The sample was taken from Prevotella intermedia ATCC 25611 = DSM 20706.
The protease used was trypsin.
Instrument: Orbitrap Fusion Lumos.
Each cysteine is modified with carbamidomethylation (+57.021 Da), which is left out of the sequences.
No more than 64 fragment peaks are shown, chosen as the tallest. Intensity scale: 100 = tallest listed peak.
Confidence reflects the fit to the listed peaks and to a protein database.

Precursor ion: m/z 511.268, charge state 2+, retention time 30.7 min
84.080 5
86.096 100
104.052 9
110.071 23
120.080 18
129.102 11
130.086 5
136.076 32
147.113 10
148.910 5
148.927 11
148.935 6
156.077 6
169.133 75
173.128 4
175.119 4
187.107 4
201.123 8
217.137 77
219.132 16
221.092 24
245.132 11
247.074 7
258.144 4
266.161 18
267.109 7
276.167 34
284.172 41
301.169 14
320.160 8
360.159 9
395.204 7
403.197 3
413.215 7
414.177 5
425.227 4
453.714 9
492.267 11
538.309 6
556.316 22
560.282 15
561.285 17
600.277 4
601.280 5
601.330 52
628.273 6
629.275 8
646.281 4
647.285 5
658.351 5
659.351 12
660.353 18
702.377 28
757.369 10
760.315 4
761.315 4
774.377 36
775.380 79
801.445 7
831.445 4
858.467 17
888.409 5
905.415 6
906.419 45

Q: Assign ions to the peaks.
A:
86.096,imm(L/I)
136.076,imm(Y)
175.119,y(1)
221.092,b(2)
258.144,GVT internal
276.167,y(2)
301.169,y(5)^2
320.160,b(3)
403.197,b(4)-H2O
601.330,y(5)
702.377,y(6)
801.445,y(7)
858.467,y(8)

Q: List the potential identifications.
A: {"YGVTPIDTR": "99%"}
Likely interfering peptide: IMDVFEHK (2+), giving y(1) 147.113, b(2) 245.132, y(2) 284.172, b(3) 360.159, y(3) 413.215, y(4) 560.282, y(5) 659.351, y(6) 774.377, y(7) 905.415